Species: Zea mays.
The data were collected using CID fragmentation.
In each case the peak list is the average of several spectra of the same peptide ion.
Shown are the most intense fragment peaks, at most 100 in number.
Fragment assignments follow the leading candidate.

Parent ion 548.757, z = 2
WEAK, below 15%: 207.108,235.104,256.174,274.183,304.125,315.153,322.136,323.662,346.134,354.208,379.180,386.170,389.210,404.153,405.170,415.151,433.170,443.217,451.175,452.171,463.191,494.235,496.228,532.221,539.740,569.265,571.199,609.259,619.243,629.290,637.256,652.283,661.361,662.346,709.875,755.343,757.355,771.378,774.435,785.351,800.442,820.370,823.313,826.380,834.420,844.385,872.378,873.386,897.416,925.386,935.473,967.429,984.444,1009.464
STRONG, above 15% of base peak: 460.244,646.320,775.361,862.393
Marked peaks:
y2+ +VR 274.183
y3+ +D 389.210
y4+ +A 460.244
y5+ +W 646.320
y5++ 323.662
y6+ +E 775.361
y7+ +S 862.393
y8+ +F 1009.464
b2+ +SF 235.104
b3+ +S 322.136
b4+ +E 451.175
b5+ +W 637.256
b7+ +AD 823.313
y2-H2O+ 256.174
y4-NH3+ 443.217
y5-NH3+ 629.290
y5-NH3++ 315.153
y6-H2O+ 757.355
y6-H2O++ 379.180
y7-H2O+ 844.385
y8-H2O++ 496.228
b3-H2O+ 304.125
b4-H2O+ 433.170
b5-H2O+ 619.243
a2+ 207.108
a5+ 609.259
precursor-H2O++ 539.740
b4+ M+1 452.171
Match: SFSEWADVR
Confidence: confident, 99%
Mods: none | Formula: C49H69N13O16 | Theoretical neutral mass: 1095.4985 Da | Matched intensity: 79%